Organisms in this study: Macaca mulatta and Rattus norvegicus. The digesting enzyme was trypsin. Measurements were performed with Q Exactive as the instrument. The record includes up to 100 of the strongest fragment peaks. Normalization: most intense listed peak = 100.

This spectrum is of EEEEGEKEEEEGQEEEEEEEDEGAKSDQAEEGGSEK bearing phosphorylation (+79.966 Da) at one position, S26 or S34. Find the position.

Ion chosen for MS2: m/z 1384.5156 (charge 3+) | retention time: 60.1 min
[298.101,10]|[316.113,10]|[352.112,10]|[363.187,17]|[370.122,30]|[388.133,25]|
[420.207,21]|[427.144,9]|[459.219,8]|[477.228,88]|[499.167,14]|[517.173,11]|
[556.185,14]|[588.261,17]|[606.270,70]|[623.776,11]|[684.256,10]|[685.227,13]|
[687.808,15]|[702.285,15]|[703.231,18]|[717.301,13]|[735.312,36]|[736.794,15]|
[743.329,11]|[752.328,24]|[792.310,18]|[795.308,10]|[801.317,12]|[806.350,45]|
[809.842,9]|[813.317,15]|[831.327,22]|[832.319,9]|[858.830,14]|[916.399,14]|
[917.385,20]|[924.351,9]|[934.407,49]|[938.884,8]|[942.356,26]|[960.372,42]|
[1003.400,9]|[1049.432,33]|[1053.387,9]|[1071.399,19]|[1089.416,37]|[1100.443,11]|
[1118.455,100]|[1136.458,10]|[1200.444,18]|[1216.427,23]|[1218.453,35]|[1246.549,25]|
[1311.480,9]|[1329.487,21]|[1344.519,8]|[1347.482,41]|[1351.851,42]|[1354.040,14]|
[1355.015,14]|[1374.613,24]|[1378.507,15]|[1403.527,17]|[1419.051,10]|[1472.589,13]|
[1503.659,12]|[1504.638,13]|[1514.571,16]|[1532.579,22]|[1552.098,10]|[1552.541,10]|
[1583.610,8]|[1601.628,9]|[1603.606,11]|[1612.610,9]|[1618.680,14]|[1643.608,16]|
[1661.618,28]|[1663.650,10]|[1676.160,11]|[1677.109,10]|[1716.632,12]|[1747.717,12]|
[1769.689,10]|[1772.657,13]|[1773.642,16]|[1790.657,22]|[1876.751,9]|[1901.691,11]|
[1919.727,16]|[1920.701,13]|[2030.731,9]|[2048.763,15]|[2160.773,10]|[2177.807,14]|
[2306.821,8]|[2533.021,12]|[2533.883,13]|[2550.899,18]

Ion evidence (y5 at 477.228, y6 at 606.270 and y9 at 934.407) fits S26, not S34. The residue carrying it is S26: EEEEGEKEEEEGQEEEEEEEDEGAKS[+79.9663]DQAEEGGSEK.

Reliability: very strong
Peak identities: 1118.455: y11-H3PO4; 477.228: y5; 606.270: y6; 934.407: y9; 806.350: y8; 1351.851: precursor-H3PO4(3+); 960.372: b8; 1347.482: b11; 1089.416: b9; 735.312: y7; 1218.453: b10; 1049.432: y10; 370.122: b3-H2O; 1661.618: b14; 942.356: b8-H2O; 388.133: b3; 1246.549: y12-H3PO4; 752.328: y15-H3PO4(2+); 1374.613: y14-H3PO4; 1216.427: y11; 1532.579: b13; 831.327: b7; 1790.657: b15; 420.207: y4; 1329.487: b11-H2O; 917.385: y9-NH3; 1071.399: b9-H2O; 1200.444: b10-H2O; 703.231: b6; 792.310: y15-H2O(2+); 2550.899: b21; 588.261: y6-H2O; 363.187: y3; 1643.608: b14-H2O; 1514.571: b13-H2O; 1773.642: b30(2+); 1919.727: b16; 1378.507: precursor-H2O(3+); 2048.763: b17; 687.808: y14-H3PO4(2+); 736.794: y14(2+); 813.317: b7-H2O; 556.185: b5-H2O; 1354.040: y25-H3PO4(2+); 499.167: b4-H2O; 916.399: y9-H2O; 1618.680: y16-H3PO4; 858.830: y16(2+); 2177.807: b18; 1772.657: b15-H2O; 1472.589: y14; 685.227: b6-H2O; 2533.883: b21-NH3; 717.301: y7-H2O; 1716.632: y16; 1503.659: y15-H3PO4; 801.317: y15(2+); 1747.717: y17-H3PO4; 517.173: b4; 1676.160: y30-H3PO4(2+); 1901.691: b16-H2O; 623.776: y12-H3PO4(2+); 298.101: EEG-H2O internal; 2160.773: b18-NH3; 316.113: EEG internal; 1601.628: y15; 1876.751: y18-H3PO4; 2030.731: b17-H2O; 809.842: y16-H3PO4(2+); 1003.400: y19-H3PO4(2+); 938.884: y18-H3PO4(2+); 1344.519: y12; 459.219: y5-H2O; 2306.821: b19; 1583.610: y15-H2O